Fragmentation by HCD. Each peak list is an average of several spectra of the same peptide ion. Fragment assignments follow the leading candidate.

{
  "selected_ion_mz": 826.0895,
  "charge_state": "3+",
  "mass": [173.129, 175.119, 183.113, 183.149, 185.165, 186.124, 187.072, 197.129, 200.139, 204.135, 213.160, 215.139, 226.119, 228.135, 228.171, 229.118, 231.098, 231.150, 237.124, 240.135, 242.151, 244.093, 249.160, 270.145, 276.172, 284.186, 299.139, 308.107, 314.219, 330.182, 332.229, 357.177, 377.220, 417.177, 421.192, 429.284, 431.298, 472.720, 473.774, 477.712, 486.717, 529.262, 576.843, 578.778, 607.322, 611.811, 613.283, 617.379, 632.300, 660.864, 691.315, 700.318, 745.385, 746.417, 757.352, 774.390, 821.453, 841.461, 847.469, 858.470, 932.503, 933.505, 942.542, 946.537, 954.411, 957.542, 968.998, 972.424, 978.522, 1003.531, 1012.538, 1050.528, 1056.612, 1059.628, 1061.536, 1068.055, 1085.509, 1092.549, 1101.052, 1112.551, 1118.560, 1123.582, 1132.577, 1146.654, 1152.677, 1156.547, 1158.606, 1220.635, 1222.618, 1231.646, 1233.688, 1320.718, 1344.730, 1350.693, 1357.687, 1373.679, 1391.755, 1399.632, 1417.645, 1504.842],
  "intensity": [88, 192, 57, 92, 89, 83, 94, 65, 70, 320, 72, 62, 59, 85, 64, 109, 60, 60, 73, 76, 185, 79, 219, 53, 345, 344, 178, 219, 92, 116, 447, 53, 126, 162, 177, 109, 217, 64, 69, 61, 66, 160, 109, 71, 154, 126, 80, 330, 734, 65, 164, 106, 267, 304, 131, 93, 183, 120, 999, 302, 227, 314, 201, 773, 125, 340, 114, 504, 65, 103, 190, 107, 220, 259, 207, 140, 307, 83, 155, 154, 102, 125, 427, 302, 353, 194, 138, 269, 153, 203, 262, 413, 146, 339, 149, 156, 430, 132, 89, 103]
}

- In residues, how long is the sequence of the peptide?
  Its length is 23 residues.

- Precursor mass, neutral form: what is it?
  The m/z less the proton mass (1.00728), all multiplied by 3, is 2475.247 Da.

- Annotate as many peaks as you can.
    204.135 y2+
  332.229 y3+
  431.298 y4+
  617.379 y5+
  746.417 y6+
  847.469 y7+
  946.537 y8+
  473.774 y8++
  1059.628 y9+
  1146.654 y10+
  1233.688 y11+
  1320.718 y12+
  660.864 y12++
  1391.755 y13+
  1504.842 y14+
  968.998 y19++
  1050.528 y20++
  1101.052 y21++
  276.172 b2+
  377.220 b3+
  972.424 b9+
  486.717 b9++
  1085.509 b10+
  1156.547 b11+
  578.778 b11++
  1417.645 b14+
  186.124 y2-H2O+
  314.219 y3-H2O+
  954.411 b9-H2O+
  477.712 b9-H2O++
  613.283 b12-H2O++
  1399.632 b14-H2O+
  700.318 b14-H2O++
  185.165 int LV-CO
  213.160 int LV
  228.171 int VK
  231.098 int TE
  417.177 int TEW

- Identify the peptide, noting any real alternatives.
  FKTYGC(+57.02)GSAIASSSLVTEWVKGK
Confidence: confident